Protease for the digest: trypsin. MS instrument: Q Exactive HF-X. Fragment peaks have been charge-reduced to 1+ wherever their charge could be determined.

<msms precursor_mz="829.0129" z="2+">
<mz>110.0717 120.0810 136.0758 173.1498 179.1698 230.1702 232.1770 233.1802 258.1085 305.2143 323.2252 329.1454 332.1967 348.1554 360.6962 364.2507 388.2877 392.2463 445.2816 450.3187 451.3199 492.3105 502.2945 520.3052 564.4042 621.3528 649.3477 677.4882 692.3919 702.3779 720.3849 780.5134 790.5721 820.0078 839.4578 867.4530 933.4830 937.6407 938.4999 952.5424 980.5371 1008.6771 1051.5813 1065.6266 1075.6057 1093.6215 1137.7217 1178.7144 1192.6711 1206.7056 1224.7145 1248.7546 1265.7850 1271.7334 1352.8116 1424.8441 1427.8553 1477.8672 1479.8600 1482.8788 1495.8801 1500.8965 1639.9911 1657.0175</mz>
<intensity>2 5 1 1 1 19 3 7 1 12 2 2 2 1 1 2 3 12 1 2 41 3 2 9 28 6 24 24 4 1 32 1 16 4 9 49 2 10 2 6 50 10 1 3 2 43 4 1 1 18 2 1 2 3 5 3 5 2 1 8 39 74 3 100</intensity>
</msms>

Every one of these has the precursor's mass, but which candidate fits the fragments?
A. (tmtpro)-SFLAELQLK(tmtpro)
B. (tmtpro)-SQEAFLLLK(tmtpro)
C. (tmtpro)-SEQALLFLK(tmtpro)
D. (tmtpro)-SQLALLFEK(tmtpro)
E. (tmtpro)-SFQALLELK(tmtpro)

(tmtpro)-SQEAFLLLK(tmtpro) (B). Matched b and y ion counts: 6 for A, 16 for B, 10 for C, 6 for D and 6 for E.

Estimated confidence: 0.99
Peak assignments:
120.0810 → imm. F
258.1085 → internal-QE
305.2143 → cleaved tag
329.1454 → internal-QEA
332.1967 → internal-AFL
348.1554 → internal-EAF
364.2507 → a1
392.2463 → b1
445.2816 → internal-AFLL
451.3199 → y1
492.3105 → a2
502.2945 → b2-H2O
520.3052 → b2
564.4042 → y2
621.3528 → a3
649.3477 → b3
677.4882 → y3
692.3919 → a4
702.3779 → b4-H2O
720.3849 → b4
790.5721 → y4
820.0078 → p-H2O 2+
839.4578 → a5
867.4530 → b5
937.6407 → y5
952.5424 → a6
980.5371 → b6
1008.6771 → y6
1065.6266 → a7
1075.6057 → b7-H2O
1093.6215 → b7
1137.7217 → y7
1178.7144 → a8
1206.7056 → b8
1248.7546 → y8-NH3
1265.7850 → y8
1657.0175 → p